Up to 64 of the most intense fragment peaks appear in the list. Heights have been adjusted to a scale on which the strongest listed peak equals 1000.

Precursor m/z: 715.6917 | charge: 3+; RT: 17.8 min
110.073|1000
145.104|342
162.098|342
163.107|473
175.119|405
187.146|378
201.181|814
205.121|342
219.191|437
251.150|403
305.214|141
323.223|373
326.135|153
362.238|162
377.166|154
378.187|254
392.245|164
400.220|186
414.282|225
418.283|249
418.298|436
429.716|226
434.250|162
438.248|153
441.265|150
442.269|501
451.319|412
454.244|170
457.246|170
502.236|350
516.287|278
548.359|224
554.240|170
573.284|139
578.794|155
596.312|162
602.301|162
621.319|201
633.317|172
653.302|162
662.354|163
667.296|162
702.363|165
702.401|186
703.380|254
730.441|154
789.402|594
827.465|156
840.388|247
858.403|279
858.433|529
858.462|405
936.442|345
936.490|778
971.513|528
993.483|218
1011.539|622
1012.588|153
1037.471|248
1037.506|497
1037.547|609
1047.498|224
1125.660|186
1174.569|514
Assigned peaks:
mz,ion
110.073,immonium H
175.119,y1
305.214,tag ion
414.282,a1
429.716,b5^2+
442.269,b1
516.287,y5
578.794,y10-H2O^2+
596.312,b8-H2O^2+
702.363,y6
789.402,y7
858.433,b5
971.513,b6
1037.506,y9
1174.569,y10
Candidate: (itraq8)-HETADIHTFSWGVANR
Estimated confidence: 99%
Runners-up: none found
Calculated monoisotopic mass: 2144.0706 Da; Error: -8.1 ppm; Bonds covered: 8 of 15; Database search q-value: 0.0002

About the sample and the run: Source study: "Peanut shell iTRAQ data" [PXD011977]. The sample derives from Arachis hypogaea. Conditions of this sample: run type: fraction series; material: shell; extract: high-pH reversed-phase peptide fraction; itraq channels: mixed treatment conditions. Digestion was done with trypsin. MS instrument: TripleTOF 5600.